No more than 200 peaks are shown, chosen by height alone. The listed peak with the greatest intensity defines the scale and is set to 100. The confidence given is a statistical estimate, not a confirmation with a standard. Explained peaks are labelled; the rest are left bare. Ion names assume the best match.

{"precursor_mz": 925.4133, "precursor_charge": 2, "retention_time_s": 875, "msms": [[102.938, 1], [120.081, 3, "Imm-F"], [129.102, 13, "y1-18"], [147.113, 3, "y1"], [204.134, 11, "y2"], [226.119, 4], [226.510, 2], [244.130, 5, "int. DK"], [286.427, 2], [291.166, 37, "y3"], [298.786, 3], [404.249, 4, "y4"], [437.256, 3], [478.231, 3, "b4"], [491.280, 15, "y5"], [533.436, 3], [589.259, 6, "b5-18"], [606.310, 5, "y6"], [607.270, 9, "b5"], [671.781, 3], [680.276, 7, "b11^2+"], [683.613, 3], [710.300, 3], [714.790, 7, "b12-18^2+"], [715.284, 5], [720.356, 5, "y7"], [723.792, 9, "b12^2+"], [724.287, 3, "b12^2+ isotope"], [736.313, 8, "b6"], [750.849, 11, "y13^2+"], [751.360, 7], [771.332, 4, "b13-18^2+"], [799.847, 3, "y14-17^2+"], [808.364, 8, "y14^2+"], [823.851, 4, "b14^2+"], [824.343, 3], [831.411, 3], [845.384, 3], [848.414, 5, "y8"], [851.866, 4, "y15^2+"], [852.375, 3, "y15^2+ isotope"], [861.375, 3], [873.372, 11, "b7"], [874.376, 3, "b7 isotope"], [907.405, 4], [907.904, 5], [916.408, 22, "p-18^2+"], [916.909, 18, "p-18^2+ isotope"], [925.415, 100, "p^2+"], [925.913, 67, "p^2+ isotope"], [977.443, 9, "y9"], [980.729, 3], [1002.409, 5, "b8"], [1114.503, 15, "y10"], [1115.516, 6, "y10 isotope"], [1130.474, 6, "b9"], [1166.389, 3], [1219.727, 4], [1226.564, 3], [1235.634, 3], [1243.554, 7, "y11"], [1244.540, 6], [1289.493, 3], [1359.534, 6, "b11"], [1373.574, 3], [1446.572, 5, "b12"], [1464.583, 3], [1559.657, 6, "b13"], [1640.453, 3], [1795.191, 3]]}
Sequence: FSDKEEHEQNDSISGK (99%)
PTMs: none
Calculated monoisotopic mass: 1848.8126 Da
Precursor mass error: -0.3 ppm
Explained intensity: 84%
Cleavages seen: 15 of 15
Neutral mass: 1848.812 Da

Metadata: Sample details: run type: standard. Fragmentation = HCD. The peptides are synthetic standards.